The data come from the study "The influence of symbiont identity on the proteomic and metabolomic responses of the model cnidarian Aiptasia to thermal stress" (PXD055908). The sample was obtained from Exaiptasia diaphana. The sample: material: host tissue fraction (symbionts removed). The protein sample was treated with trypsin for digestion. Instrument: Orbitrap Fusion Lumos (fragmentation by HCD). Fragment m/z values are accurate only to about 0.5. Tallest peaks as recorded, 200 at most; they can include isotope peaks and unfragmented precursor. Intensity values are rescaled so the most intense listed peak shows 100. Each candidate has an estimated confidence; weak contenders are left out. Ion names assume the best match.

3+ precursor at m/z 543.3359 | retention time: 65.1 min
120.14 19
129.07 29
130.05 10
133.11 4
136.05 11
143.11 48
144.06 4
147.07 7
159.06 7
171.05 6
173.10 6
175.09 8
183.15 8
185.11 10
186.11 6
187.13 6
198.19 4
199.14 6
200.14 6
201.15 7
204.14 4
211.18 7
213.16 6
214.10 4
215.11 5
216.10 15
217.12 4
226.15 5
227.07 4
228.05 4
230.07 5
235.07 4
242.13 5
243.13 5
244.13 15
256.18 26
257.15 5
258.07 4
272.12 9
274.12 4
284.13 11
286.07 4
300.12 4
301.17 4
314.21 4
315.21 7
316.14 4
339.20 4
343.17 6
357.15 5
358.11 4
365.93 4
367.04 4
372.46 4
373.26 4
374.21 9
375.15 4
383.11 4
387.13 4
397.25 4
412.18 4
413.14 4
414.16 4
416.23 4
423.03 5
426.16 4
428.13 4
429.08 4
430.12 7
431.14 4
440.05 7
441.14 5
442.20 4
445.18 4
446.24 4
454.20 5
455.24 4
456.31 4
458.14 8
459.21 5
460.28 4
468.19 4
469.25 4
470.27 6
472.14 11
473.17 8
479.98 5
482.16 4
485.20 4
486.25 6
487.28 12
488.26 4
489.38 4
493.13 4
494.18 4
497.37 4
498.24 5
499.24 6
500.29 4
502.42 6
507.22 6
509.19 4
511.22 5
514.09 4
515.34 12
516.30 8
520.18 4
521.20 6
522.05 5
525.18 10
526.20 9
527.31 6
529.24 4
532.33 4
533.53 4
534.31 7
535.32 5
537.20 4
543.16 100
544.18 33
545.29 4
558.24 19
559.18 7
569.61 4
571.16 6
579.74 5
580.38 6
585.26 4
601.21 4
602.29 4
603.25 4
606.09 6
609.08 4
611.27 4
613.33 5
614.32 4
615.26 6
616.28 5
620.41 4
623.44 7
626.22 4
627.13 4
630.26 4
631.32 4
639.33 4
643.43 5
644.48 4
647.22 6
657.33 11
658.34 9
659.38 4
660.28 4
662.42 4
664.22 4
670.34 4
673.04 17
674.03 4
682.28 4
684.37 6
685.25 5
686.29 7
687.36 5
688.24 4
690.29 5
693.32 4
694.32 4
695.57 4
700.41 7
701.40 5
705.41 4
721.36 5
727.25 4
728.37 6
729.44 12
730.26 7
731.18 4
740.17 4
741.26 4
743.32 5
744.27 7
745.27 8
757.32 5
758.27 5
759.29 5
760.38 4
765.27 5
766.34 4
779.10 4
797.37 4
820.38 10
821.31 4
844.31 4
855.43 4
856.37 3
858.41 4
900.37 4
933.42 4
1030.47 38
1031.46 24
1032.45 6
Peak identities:
imm(Y): 136.05
a1: 143.11
b1: 171.05
y1: 175.09
y4++: 244.13
a2: 256.18
b2: 284.13
y2-NH3: 286.07
y3: 374.21
b3: 383.11
y4-H2O: 469.25
b4: 470.27
b8++: 486.25
y4: 487.28
y4 M+1: 488.26
y5: 558.24
y5 M+1: 559.18
y10++: 579.74
y11++: 623.44
y6: 657.33
y12++: 673.04
y13++: 729.44
y7: 820.38
y7 M+1: 821.31
y8: 933.42
y9: 1030.47
y9 M+1: 1031.46
Peptide candidates:
  [Carbamidomethyl]-ILVSKPLYVALAQR, probability 90%
Modified residues: carbamidomethylation on the N-terminus | Theoretical neutral mass: 1626.9821 Da | Intensity explained: 24% | Backbone bonds with an ion: 12 of 13 | Organism: Exaiptasia diaphana | Stretches of unproven order: A12-Q13